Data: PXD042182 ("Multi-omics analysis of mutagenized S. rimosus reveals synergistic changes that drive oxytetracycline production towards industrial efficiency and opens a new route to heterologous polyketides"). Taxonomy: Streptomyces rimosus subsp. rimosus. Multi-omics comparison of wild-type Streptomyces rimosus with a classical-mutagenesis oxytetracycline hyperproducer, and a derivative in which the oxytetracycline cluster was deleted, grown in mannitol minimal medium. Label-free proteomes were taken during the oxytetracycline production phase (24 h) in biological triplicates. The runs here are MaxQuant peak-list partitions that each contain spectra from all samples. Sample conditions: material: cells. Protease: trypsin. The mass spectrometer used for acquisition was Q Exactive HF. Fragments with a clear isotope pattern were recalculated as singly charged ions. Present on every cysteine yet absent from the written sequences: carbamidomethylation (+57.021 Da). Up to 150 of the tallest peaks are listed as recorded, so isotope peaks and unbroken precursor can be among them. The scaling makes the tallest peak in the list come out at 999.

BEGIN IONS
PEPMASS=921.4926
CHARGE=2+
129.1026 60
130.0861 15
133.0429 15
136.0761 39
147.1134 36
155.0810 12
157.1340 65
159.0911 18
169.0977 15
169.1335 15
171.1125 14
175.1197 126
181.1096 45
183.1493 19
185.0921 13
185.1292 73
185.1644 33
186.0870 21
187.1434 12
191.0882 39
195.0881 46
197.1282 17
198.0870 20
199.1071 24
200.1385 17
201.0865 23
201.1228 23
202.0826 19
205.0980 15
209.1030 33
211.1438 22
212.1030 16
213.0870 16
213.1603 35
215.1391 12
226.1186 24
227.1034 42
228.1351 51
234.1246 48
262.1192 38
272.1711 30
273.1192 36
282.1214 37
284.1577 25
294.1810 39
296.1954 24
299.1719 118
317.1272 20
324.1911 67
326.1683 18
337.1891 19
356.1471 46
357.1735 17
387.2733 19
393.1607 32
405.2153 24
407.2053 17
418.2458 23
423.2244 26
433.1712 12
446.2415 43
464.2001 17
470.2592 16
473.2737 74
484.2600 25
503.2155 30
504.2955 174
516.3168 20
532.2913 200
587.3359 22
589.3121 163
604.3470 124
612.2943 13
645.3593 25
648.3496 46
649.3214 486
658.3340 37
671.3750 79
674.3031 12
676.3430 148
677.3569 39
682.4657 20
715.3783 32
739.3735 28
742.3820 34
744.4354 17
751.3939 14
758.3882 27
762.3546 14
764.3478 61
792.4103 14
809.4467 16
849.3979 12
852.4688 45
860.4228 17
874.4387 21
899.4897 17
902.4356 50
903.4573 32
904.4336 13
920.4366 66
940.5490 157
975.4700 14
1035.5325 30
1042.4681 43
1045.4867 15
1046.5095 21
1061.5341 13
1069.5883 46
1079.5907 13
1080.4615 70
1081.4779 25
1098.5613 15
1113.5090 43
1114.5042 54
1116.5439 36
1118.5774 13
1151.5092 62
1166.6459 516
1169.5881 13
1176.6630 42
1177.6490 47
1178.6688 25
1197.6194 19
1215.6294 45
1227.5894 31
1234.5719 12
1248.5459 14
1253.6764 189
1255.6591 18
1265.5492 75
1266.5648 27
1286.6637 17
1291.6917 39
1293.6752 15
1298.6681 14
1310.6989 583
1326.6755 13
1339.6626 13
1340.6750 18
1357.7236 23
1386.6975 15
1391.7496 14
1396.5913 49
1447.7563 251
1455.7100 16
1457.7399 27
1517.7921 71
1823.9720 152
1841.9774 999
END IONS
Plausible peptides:
1. [Gln->pyro-Glu]-QLVAHGSPEPVVEEVLR (99%)
Mods: cyclisation to pyroglutamate on the N-terminus
Calculated monoisotopic mass: 1840.9683 Da
Error: +1.3 ppm
Peak annotations:
- 175.1197: y1
- 197.1282: a2
- 282.1214: internal HGS
- 296.1954: a3
- 324.1911: b3
- 387.2733: y3
- 423.2244: internal PEPV
- 504.2955: a5
- 516.3168: y4
- 532.2913: b5
- 589.3121: b6
- 645.3593: y5
- 648.3496: a7
- 658.3340: b7-H2O
- 676.3430: b7
- 715.3783: y13-H2O++
- 744.4354: y6
- 751.3939: y14-NH3++
- 874.4387: a9
- 902.4356: b9
- 940.5490: y8
- 1069.5883: y9
- 1098.5613: b11
- 1166.6459: y10
- 1197.6194: b12
- 1253.6764: y11
- 1293.6752: y12-NH3
- 1310.6989: y12
- 1326.6755: b13
- 1447.7563: y13
- 1455.7100: b14
- 1841.9774: p